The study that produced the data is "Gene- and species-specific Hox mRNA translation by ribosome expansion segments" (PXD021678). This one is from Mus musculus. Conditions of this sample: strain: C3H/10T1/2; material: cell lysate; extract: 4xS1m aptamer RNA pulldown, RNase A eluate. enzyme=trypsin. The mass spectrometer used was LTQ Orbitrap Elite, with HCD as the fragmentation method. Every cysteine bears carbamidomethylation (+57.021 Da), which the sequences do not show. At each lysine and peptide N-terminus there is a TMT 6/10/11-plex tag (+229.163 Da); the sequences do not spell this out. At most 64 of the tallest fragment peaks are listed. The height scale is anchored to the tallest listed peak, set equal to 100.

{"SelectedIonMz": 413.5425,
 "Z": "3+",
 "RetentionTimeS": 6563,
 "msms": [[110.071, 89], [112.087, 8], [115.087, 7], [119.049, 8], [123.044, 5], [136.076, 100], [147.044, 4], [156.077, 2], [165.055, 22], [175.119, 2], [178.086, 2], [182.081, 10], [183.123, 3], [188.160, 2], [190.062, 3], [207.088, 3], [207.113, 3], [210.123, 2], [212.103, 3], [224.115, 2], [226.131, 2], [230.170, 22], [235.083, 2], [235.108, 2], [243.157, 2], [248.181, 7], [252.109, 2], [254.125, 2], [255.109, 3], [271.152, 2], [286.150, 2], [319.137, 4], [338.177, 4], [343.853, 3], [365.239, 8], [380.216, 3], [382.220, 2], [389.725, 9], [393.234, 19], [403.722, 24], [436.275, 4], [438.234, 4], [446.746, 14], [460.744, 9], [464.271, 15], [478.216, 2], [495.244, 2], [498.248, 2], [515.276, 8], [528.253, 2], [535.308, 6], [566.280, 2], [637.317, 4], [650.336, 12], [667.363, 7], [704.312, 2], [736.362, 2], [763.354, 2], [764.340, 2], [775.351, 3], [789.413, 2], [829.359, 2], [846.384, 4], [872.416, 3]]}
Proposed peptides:
1. YAADRNHY (99%)
Chemical formula: C52[13C]4H80N15[15N]O16
Theoretical neutral mass: 1237.6043 Da
Explained intensity: 68%
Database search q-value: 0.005
Protein: Y-box-binding protein 1 (Ybx1, P62960)
Residues: 136-143
Protein's organism: Mus musculus
Termini: one end was not made by the enzyme
Fragment ions:
110.071,H immonium
112.087,R-NH3 immonium
136.076,Y immonium
182.081,y(1)
224.115,int(NH-CO)
230.170,intact tag
243.157,int(RN-CO)
252.109,int(NH)
271.152,int(RN)
319.137,y(2)
365.239,a(1)
393.234,b(1)
403.722,b(5)^2+
436.275,a(2)
460.744,b(6)^2+
464.271,b(2)
535.308,b(3)
650.336,b(4)
704.312,y(5)
775.351,y(6)
789.413,b(5)-NH3
829.359,y(7)-NH3
846.384,y(7)